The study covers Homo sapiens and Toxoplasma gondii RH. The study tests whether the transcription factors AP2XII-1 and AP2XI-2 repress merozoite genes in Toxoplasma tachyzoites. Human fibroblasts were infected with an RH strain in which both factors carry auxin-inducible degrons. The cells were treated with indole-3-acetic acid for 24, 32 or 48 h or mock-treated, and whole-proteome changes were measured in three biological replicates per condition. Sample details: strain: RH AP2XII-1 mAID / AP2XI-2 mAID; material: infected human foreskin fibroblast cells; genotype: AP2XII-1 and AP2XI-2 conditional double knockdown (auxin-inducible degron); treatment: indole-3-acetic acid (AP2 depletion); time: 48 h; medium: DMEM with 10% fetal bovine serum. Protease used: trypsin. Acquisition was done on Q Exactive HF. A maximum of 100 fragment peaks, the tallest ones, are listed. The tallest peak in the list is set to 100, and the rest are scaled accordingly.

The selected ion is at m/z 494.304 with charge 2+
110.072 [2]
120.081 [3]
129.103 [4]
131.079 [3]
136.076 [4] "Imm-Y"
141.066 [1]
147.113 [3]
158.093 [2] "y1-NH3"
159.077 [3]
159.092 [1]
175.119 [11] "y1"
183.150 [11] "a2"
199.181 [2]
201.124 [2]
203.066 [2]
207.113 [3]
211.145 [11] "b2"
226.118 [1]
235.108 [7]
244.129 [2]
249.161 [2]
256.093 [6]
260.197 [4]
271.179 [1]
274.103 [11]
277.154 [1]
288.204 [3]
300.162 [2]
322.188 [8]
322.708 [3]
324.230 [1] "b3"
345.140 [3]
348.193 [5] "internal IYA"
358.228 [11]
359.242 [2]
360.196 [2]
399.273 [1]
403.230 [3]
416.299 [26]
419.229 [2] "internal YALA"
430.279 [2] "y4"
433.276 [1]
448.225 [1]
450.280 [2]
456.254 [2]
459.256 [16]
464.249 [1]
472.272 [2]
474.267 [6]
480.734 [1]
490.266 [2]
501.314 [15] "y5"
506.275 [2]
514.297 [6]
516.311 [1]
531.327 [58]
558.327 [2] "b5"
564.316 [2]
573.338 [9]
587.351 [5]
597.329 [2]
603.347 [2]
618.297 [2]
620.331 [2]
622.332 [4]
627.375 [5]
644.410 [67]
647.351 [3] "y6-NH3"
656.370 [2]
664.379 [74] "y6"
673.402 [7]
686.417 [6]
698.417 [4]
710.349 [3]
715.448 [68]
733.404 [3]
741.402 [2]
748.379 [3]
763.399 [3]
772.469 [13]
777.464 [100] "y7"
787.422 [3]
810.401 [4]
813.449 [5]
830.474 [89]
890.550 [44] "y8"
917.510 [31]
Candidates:
* PLIYALAAR (prob. 0.99)
Matched intensity: 33%; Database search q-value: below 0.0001; Organism: Toxoplasma gondii; Neutral mass: 986.593 Da